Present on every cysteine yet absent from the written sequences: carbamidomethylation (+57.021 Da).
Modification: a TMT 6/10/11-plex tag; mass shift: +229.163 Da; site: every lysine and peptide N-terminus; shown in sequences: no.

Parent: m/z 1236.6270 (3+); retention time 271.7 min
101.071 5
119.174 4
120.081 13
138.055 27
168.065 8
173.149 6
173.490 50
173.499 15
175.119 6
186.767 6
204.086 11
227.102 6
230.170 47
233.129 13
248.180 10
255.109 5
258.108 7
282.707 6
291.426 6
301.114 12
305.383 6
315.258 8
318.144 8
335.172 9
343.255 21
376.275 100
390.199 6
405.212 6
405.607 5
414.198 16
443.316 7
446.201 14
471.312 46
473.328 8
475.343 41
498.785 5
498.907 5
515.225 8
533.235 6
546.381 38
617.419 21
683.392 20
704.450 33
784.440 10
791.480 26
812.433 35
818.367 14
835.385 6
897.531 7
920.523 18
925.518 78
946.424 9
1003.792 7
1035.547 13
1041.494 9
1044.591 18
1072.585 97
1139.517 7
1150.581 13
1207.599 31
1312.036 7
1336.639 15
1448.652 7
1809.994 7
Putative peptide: LQPDELFPYGQSLGDQLLQEGDDESSAAVK
Reliability: 99%
Calculated monoisotopic mass: 3706.8620 Da
Precursor mass error: -0.8 ppm
Peptide ends: one end was not made by the enzyme
Residues the ladder does not order: P3-D4, P8-Q19
Fragment annotation:
imm(Q)	101.071
imm(F)	120.081
cleaved tag	230.170
internal QE	258.108
internal GDQ	301.114
a1	315.258
internal PYG	318.144
b1	343.255
y1	376.275
internal ELF	390.199
internal LGDQ	414.198
a2	443.316
internal PYGQ	446.201
b2	471.312
y2	475.343
internal PYGQS	533.235
y3	546.381
y4	617.419
b4	683.392
y5	704.450
a5	784.440
y6	791.480
b5	812.433
y7	920.523
b6	925.518
y8	1035.547
a7	1044.591
b7	1072.585
y9	1150.581
y10	1207.599
y11	1336.639

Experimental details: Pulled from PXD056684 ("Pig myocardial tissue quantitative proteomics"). Species: Sus scrofa domesticus. Sample details: strain: Large White; material: myocardial tissue. Enzymatic digestion was performed using trypsin. For these measurements the instrument was Orbitrap Fusion and fragmentation was done by HCD.